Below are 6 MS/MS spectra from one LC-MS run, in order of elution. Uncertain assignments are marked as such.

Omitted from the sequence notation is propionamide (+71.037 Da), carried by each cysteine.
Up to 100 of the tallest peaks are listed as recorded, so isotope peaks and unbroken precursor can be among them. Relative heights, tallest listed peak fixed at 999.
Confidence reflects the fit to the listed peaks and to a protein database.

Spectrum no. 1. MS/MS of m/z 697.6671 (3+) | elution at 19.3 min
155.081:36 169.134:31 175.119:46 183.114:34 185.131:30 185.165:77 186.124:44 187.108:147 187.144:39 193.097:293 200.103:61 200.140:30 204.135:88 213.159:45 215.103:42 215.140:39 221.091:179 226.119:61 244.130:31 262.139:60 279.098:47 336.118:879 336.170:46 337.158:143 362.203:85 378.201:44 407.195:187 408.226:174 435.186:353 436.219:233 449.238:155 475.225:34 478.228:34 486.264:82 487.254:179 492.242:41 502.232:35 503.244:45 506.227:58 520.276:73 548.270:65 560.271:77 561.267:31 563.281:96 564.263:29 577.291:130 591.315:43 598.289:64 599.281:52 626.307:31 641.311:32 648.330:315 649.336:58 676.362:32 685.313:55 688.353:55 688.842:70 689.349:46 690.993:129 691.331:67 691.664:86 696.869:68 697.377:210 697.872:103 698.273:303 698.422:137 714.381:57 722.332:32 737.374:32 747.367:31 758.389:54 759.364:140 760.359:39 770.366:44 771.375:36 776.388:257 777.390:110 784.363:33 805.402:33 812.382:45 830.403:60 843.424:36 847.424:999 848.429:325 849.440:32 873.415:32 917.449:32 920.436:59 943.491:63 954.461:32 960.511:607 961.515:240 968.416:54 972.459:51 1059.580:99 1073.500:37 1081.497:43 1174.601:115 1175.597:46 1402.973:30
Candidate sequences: {"DGKPVESGFTTEEVQPQN(deam)K": 0.80, "another sequence or form": 0.20}
Fragment matches:
y4(2+) 244.13
y2 262.14
y8-17(2+) 478.23
y4 487.25
b11(2+) 560.27
y5-17 598.29
b6 626.31
y6 714.38
b8 770.37
b8 isotope 771.38
y7 843.42
b9 917.45
y8-18 954.46
y8 972.46
y9 1073.50

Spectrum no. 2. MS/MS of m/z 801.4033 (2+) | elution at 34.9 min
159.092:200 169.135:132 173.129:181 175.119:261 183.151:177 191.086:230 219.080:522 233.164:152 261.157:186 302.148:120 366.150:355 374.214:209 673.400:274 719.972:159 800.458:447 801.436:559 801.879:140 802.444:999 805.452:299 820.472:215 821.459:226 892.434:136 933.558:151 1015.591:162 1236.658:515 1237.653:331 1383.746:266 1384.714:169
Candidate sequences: {"M(ox)AFSTDLFSLVAQR": 0.99}
Formula: C71H112N18O22S | Termini: one end was not made by the enzyme
Fragment matches:
y1 175.12
a2 191.09
b2 219.08
b3-64 302.15
b3 366.15
y3 374.21
y6 673.40
y7 820.47
y8 933.56
y11 1236.66
y11 isotope 1237.65
y12 1383.75

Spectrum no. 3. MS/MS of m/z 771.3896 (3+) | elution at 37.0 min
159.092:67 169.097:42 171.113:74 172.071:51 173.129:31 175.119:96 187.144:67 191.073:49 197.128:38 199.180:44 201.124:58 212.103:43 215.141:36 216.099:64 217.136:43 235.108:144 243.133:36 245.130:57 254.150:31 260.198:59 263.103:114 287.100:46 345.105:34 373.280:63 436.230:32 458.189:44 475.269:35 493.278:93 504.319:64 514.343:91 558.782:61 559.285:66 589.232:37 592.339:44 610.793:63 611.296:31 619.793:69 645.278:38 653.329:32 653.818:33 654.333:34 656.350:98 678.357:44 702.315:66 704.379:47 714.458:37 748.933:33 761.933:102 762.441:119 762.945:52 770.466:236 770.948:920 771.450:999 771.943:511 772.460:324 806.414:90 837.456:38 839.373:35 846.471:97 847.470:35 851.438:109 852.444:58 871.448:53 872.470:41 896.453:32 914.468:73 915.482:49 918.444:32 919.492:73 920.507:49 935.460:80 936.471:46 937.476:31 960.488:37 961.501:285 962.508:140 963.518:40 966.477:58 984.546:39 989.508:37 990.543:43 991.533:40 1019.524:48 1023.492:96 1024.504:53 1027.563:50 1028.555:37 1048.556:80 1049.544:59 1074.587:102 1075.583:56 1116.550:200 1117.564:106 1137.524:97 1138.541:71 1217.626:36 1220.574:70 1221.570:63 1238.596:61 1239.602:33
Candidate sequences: {"GLNM(ox)AATFIGNNTAIQELFNR at M+1": 0.85, "another sequence or form": 0.15}
Formula: C100H159N29O32S
Fragment matches:
b2 171.11
y1 175.12
y3 436.23
y5 678.36
y6 806.41
y16-17(2+) 896.45
b9-17 918.44
y7 919.49
b9 935.46
b9 isotope 936.47
b9 2nd isotope 937.48
y8 990.54
b12 1220.57
b12 isotope 1221.57

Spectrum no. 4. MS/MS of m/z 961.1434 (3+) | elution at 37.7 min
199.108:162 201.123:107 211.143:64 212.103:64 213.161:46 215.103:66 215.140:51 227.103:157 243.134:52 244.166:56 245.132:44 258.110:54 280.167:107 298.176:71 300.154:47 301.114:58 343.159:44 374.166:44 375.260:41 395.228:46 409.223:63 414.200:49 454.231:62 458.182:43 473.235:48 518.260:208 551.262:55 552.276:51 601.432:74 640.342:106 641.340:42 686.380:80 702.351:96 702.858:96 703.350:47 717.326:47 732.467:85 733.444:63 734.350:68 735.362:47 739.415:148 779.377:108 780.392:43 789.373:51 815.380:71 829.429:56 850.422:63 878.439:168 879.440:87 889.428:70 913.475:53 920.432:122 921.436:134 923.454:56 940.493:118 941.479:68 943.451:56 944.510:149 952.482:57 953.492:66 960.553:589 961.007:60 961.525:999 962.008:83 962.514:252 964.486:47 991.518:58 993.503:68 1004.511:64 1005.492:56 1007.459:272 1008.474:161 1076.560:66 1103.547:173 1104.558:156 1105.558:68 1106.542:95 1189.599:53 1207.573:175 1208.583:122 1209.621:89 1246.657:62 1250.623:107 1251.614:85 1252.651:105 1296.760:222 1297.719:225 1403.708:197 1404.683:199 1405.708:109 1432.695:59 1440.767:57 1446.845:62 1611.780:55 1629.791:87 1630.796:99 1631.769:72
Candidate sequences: {"VPVGCLVSNYFPEPVTVSWNCDALK at M+2": 0.90}
Formula: C131H199N31O38S2
Fragment matches:
internal-PVT-18 280.17
internal-PVT 298.18
internal-DAL 300.15
b6 640.34
b6 isotope 641.34
y12(2+) 702.35
y12(2+) isotope 702.86
y6-17 717.33
y6 734.35
b7 739.42
y7 920.43
y7 isotope 921.44
b9-17 923.45
b9 940.49
y8 1007.46
b10 1103.55
b10 isotope 1104.56
b10 2nd isotope 1105.56
y9 1106.54
y10 1207.57
y10 isotope 1208.58
b11 1250.62
y12 1403.71
y14-18 1611.78
y14 1629.79
y14 isotope 1630.80

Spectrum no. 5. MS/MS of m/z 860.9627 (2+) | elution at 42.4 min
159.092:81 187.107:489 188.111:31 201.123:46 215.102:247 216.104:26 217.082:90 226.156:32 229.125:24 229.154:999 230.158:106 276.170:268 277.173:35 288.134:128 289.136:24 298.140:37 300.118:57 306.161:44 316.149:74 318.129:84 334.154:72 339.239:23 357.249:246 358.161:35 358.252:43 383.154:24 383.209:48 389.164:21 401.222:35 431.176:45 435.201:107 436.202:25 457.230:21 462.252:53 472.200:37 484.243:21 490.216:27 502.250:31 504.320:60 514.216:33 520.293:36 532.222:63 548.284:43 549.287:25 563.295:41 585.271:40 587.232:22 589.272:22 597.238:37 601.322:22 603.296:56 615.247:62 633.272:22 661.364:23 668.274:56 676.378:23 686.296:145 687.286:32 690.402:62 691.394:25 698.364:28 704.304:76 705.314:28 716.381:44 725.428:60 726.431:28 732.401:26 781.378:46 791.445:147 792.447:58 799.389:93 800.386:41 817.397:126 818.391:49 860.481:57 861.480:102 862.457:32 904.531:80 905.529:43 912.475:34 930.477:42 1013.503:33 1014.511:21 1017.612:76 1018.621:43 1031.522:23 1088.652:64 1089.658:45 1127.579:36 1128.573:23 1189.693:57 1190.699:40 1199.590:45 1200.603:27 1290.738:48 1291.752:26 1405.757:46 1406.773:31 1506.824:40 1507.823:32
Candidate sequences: {"DVTDTTALITWFKPL": 0.99}
Formula: C81H125N17O24 | Protein: Tenascin (Tnc, Q80YX1) | Termini: one end was not made by the enzyme
Fragment matches:
W immonium 159.09
a2 187.11
a2 isotope 188.11
internal-VT 201.12
b2 215.10
b2 isotope 216.10
internal-TD 217.08
internal-KP 226.16
y2 229.15
y2 isotope 230.16
internal-FK 276.17
internal-FK isotope 277.17
internal-TW 288.13
internal-TW isotope 289.14
b3-18 298.14
internal-TDT-18 300.12
internal-WF-28 306.16
b3 316.15
internal-TDT 318.13
internal-WF 334.15
y3-18 339.24
y3 357.25
y3 isotope 358.25
internal-DTTA 389.16
b4 431.18
internal-TWF 435.20
internal-TWF isotope 436.20
internal-WFK 462.25
y4 504.32
b5-18 514.22
b5 532.22
internal-ITWF 548.28
internal-ITWF isotope 549.29
internal-TWFK 563.30
b6 633.27
b7-18 686.30
y5 690.40
b7 704.30
y6 791.45
y6 isotope 792.45
b8-18 799.39
b8-18 isotope 800.39
b8 817.40
y7 904.53
y7 isotope 905.53
b9-18 912.48
b9 930.48
b10-18 1013.50
b10-18 isotope 1014.51
y8 1017.61
y8 isotope 1018.62
b10 1031.52
y9 1088.65
y9 isotope 1089.66
y10 1189.69
y10 isotope 1190.70
b11-18 1199.59
b11-18 isotope 1200.60
y11 1290.74
y11 isotope 1291.75
y12 1405.76
y13 1506.82
y13 isotope 1507.82

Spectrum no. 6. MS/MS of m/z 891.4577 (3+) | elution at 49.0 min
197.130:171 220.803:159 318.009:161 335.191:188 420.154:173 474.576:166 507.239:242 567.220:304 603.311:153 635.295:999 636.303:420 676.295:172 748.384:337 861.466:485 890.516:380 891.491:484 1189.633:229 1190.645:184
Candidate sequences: {"SNM(ox)AFSPFSIASLLTQVLLGAGDSTK at M+1": 0.90}
Formula: C118H191N29O39S
Fragment matches:
y3 335.19
b4 420.15
y5 507.24
b5 567.22
internal-PFSIAS 603.31
y7 635.30
y7 isotope 636.30
y8 748.38
y9 861.47
y12 1189.63
y12 isotope 1190.65

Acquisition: Proteins were subjected to digestion with trypsin. Spectra from Orbitrap Exploris 240, fragmentation method HCD.